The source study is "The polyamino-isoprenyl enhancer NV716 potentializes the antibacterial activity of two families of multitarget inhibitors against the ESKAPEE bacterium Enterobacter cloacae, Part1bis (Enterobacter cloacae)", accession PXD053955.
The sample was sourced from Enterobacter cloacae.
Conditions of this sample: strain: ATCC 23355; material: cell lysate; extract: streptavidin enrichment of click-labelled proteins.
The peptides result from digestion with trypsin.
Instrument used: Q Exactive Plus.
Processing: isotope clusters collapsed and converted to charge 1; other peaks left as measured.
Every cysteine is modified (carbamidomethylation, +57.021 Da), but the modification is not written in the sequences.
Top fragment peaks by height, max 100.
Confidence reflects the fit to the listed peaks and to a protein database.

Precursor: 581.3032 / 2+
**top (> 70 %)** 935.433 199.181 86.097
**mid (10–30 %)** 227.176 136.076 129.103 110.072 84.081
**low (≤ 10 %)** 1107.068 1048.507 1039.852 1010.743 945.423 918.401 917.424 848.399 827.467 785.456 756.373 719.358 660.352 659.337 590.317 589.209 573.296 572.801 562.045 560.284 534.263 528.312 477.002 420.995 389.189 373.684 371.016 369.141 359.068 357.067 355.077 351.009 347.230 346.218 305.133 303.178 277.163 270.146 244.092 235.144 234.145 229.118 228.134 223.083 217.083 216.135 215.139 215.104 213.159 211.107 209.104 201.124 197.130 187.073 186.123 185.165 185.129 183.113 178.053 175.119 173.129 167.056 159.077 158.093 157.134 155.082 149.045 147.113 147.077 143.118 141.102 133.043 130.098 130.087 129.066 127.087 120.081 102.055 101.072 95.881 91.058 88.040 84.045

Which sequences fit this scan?
LISEENELSK, 0.99

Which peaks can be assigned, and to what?
84.045 -> immonium E-H2O | 84.081 -> immonium K-NH3 | 86.097 -> immonium L/I | 102.055 -> immonium E | 129.103 -> y1-H2O | 130.087 -> y1-NH3 | 147.113 -> y1 | 173.129 -> IS-CO internal | 183.113 -> IS-H2O internal | 199.181 -> a2 | 201.124 -> IS internal | 216.135 -> y2-H2O | 217.083 -> SE internal | 227.176 -> b2 | 234.145 -> y2 | 244.092 -> EN internal | 347.230 -> y3 | 590.317 -> y5 | 719.358 -> y6 | 848.399 -> y7 | 917.424 -> y8-H2O | 918.401 -> y8-NH3 | 935.433 -> y8

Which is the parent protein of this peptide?
phosphoenolpyruvate--protein phosphotransferase (DN595_06475, A0AB37VKC8), residues 408 to 417; the same sequence is also encoded elsewhere (other genes: 8).